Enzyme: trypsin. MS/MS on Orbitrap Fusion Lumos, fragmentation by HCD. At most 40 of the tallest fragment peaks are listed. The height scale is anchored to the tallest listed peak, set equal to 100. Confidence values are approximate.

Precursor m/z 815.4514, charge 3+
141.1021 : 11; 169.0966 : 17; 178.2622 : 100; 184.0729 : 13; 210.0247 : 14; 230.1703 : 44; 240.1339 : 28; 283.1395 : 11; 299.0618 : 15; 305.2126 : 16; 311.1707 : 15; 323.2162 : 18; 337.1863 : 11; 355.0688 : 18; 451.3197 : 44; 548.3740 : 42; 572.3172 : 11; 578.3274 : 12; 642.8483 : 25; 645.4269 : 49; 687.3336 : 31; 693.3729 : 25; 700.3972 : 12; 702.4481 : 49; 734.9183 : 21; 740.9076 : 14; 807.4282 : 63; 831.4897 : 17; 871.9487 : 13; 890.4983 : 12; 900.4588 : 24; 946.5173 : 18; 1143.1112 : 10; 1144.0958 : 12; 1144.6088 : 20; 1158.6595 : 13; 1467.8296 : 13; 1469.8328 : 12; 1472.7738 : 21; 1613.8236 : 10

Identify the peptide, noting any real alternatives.
1. (tmtpro)-DSK(tmtpro)SEETLDEGPPK(tmtpro) (high, 99%)

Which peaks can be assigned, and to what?
305.2126 [whole tag] | 323.2162 [y3^2] | 451.3197 [y1] | 548.3740 [y2] | 572.3172 [y8-17^2] | 578.3274 [b5^2] | 642.8483 [b6^2] | 645.4269 [y3] | 693.3729 [b7^2] | 702.4481 [y4] | 740.9076 [b8-18^2] | 807.4282 [b9^2] | 831.4897 [y5] | 871.9487 [b10^2] | 900.4588 [b11^2] | 946.5173 [y6]

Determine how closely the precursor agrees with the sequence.
The calculated m/z comes out at 815.4494, for an error of +2.4 ppm.

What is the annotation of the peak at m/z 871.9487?
The ion b10^2 gives the peak at m/z 871.9487; it corresponds to the first 10 residues (DSKSEETLDE), charge 2+.